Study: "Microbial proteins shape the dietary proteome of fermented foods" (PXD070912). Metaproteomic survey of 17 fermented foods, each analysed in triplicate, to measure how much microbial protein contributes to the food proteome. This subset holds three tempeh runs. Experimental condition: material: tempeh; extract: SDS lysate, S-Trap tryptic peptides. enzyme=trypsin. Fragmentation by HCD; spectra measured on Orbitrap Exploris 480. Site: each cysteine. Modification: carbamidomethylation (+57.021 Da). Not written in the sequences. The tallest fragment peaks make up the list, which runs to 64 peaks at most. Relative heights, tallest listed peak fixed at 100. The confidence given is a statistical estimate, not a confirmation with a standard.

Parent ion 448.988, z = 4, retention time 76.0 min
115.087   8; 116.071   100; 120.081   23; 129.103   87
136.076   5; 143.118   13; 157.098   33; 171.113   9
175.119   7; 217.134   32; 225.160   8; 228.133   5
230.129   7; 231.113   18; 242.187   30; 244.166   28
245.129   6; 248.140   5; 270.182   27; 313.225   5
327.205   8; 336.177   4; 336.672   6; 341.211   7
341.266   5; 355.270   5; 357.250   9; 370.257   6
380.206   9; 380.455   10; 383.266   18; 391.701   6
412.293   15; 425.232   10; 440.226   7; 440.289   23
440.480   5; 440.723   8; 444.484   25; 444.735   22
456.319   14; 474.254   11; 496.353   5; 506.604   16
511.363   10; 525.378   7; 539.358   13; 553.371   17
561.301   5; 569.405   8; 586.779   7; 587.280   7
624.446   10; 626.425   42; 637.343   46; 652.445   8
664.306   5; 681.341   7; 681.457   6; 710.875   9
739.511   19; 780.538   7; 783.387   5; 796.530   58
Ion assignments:
120.081 immonium F
175.119 y1
248.140 a2
336.177 y5-H2O++
336.672 y5-NH3++
380.206 y12++++
380.455 y12++++ 13C
425.232 y10+++
444.484 precursor-H2O++++
444.735 precursor-NH3++++
474.254 y11+++
506.604 y12+++
561.301 y4
637.343 y10++
710.875 y11++
ID: QFPFPRPPHQKEER (confidence 90%)
Calculated monoisotopic mass: 1791.9169 Da
Explained intensity: 21%
Cleavages seen: 5 of 13
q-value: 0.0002
Stretches of unproven order: Q1-F2, P5-Q10, K11-E13